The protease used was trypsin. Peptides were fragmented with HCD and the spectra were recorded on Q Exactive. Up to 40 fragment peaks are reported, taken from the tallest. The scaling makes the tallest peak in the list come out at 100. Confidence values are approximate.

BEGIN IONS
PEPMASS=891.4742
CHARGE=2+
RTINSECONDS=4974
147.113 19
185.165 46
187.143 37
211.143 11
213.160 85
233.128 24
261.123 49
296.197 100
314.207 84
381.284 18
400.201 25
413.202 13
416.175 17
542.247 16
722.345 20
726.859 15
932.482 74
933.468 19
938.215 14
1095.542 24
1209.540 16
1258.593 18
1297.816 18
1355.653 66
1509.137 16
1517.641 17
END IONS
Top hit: LVTIPYYPLSDEMLK
How sure: firm
Mass error: +1.0 ppm | Cleavages seen: 8 of 14 | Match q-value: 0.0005 | Measured neutral mass: 1780.934 Da
Labelled peaks: 147.113 y1, 185.165 a2, 211.143 IP internal, 213.160 b2, 233.128 PY-CO internal, 261.123 PY internal, 296.197 b3-H2O, 314.207 b3, 413.202 PLSD internal, 542.247 PLSDE internal, 722.345 y6, 932.482 y8, 1095.542 y9, 1258.593 y10, 1355.653 y11